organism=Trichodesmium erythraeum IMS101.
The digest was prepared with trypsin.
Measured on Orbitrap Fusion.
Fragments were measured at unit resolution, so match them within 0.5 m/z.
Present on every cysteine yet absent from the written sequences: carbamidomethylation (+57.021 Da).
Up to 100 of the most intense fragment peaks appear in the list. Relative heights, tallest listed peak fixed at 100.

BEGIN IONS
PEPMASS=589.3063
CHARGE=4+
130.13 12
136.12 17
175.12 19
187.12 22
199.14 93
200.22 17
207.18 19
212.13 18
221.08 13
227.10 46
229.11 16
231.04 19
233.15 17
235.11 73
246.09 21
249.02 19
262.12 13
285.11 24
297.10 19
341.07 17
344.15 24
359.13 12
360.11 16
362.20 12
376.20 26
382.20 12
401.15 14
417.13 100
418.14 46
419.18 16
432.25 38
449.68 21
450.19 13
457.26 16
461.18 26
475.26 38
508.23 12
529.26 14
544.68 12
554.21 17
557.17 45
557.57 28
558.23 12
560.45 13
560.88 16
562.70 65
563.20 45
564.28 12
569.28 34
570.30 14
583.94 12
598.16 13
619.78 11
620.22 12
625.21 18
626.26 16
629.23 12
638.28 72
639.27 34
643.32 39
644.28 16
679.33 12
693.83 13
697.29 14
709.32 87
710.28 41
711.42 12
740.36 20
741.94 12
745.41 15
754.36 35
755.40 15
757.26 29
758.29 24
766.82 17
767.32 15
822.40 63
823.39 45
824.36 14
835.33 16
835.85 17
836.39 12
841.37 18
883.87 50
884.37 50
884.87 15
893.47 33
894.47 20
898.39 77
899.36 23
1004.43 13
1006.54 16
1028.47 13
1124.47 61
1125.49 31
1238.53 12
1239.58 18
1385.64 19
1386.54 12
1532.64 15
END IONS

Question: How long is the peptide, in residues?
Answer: Residue count: 21.

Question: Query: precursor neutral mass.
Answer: A neutral mass of 2353.196 Da follows from (m/z − 1.00728) × 4.

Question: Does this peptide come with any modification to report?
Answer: No modification to report.

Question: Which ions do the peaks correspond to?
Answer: y(1)+ +R = 175.12 | y(4)+ +GSL = 432.25 | y(5)+ +H = 569.28 | y(5)++ = 285.11 | y(6)+ +Q = 697.29 | y(7)+ +G = 754.36 | y(8)+ +S = 841.37 | y(9)+ +G = 898.39 | y(9)++ = 449.68 | y(11)+ +PE = 1124.47 | y(11)++ = 562.70 | y(12)+ +N = 1238.53 | y(12)++ = 620.22 | y(13)+ +F = 1385.64 | y(13)++ = 693.83 | y(14)+ +F = 1532.64 | y(14)++ = 766.82 | y(15)++ +H = 835.85 | y(15)+++ = 557.57 | y(16)++ +P = 883.87 | b(2)+ +IL = 227.10 | b(4)+ +FT = 475.26 | b(7)+ +IPH = 822.40 | b(13)++ = 757.26 | b(16)++ +SGQ = 893.47 | y(6)-H2O+ = 679.33 | b(4)-H2O+ = 457.26 | a(2)+ = 199.14 | y(7)+ iso1 = 755.40 | y(9)+ iso1 = 899.36 | y(11)+ iso1 = 1125.49 | y(13)+ iso1 = 1386.54

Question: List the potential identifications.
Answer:
#1 ILFTIPHFFNPEGSGQHGSLR [near certain, 99%]

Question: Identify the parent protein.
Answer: Calcium-binding protein (Tery_1354, Q116A7), residues 3 to 23.